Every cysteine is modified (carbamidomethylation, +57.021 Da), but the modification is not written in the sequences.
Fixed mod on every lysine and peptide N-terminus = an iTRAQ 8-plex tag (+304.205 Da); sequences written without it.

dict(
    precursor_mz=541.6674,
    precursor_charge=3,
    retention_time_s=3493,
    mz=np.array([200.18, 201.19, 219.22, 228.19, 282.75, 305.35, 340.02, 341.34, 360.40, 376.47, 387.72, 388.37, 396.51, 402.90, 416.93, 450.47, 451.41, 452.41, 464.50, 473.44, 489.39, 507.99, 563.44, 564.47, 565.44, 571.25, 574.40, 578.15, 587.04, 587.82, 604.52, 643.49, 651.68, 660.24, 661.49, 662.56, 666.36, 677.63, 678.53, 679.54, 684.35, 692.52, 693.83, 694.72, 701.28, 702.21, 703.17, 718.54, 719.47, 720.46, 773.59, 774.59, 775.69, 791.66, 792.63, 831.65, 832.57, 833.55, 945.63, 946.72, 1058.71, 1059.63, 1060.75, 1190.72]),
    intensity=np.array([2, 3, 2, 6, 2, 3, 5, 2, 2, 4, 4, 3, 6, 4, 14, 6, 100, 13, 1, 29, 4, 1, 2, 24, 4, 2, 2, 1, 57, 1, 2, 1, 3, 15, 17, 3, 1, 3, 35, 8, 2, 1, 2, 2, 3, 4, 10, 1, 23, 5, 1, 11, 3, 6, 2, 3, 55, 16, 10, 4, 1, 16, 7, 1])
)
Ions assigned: 451.41 y1, 564.47 y2, 282.75 y2^2, 678.53 y3, 340.02 y3^2, 791.66 y4, 396.51 y4^2, 376.47 b1, 489.39 b2, 604.52 b3, 719.47 b4, 832.57 b5, 416.93 b5^2, 945.63 b6, 473.44 b6^2, 1059.63 b7, 587.04 b8^2, 661.49 y3-17, 774.59 y4-17, 452.41 y1+i, 565.44 y2+i, 662.56 y3-17+i, 679.54 y3+i, 720.46 b4+i, 775.69 y4-17+i, 792.63 y4+i, 833.55 b5+i, 946.72 b6+i, 1060.75 b7+i
Proposed sequence: ALDDILNLK
Certainty: 99%
Not ruled out: none found
Molecular formula: C59[13C]14H127N17[15N]2O21
Precursor error: -3.7 ppm
Explained intensity: 83%
Bonds covered: 8 of 8
Protein: Inhibitor of nuclear factor kappa-B kinase subunit beta (Ikbkb, Q9QY78)
Position in protein: 302-310
Neutral mass: 1621.980 Da
Order not fixed by the main ion series: none

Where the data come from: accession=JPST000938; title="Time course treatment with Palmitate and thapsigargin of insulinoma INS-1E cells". The sample derives from Rattus rattus. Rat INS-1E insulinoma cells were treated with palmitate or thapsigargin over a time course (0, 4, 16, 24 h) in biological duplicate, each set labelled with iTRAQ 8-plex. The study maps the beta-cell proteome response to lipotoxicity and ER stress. Recorded for this sample: material: INS-1E insulinoma cells; strain: INS-1E. Enzyme: trypsin. Tandem mass spectra were obtained on LTQ Orbitrap Velos by means of CID fragmentation. Fragment masses are of low resolution, good to about 0.5 m/z.